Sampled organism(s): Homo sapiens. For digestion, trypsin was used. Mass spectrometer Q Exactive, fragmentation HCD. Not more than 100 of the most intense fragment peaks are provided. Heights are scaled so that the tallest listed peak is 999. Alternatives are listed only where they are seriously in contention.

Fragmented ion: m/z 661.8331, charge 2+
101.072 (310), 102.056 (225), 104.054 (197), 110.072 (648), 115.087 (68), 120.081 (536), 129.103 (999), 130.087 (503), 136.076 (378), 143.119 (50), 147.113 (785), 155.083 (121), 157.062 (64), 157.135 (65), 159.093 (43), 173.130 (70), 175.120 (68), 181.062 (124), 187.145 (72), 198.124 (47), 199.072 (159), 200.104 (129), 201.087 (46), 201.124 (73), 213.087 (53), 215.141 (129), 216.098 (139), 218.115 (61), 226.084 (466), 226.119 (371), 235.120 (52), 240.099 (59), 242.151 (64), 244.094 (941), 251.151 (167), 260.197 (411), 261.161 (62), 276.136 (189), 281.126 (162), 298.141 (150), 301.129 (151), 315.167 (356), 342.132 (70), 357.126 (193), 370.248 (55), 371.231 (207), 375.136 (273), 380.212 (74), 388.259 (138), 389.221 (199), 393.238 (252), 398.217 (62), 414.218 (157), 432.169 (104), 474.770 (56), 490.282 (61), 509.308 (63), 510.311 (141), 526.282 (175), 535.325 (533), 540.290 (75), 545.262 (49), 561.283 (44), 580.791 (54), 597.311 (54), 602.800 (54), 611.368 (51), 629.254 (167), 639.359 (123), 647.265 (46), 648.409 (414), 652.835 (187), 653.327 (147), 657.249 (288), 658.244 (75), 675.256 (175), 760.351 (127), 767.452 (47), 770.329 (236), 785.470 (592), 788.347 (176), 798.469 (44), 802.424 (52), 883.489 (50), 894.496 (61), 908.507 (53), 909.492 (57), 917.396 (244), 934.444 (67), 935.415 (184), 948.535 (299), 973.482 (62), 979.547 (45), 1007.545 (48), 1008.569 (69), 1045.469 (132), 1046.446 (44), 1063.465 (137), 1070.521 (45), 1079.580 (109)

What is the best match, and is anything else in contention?
- ENMYHLFQLK: confident

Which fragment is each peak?
Q immonium = 101.072; a1 = 102.056; M immonium = 104.054; H immonium = 110.072; F immonium = 120.081; y1-H2O = 129.103; y1-NH3 = 130.087; Y immonium = 136.076; y1 = 147.113; a2 = 216.098; b2-H2O = 226.084; internal QL = 242.151; b2 = 244.094; internal HL = 251.151; y2 = 260.197; internal LF = 261.161; internal FQ = 276.136; internal YH = 301.129; b3-H2O = 357.126; y3-H2O = 370.248; y3-NH3 = 371.231; b3 = 375.136; y3 = 388.259; internal LFQ = 389.221; y6^2 = 393.238; internal HLF = 398.217; internal YHL = 414.218; internal MYH = 432.169; y7^2 = 474.770; internal HLFQ = 526.282; y4 = 535.325; y8^2 = 540.290; internal YHLF = 561.283; y9^2 = 597.311; a5 = 647.265; y5 = 648.409; precursor-H2O^2 = 652.835; precursor-NH3^2 = 653.327; b5-H2O = 657.249; b5 = 675.256; a6 = 760.351; b6-H2O = 770.329; y6 = 785.470; b6 = 788.347; b7-H2O = 917.396; b7 = 935.415; y7 = 948.535; b8-H2O = 1045.469; b8-NH3 = 1046.446; b8 = 1063.465; y8 = 1079.580